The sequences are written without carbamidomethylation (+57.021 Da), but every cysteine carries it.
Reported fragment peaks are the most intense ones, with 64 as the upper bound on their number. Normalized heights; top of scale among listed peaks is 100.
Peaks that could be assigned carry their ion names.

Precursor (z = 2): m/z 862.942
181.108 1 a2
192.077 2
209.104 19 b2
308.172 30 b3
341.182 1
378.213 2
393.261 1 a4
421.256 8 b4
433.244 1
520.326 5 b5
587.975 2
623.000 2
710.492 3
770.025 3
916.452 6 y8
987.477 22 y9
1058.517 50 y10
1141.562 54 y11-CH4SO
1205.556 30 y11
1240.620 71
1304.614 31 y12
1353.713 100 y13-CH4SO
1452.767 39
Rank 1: AHVIVM(ox)AATNRPNSID
Certainty: probable, 90%
Other contenders: none close
Explained intensity: 74%
Observed mass: 1723.869 Da
Residues the ladder does not order: A1-H2, T9-D16

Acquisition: Proteins were proteolysed with trypsin.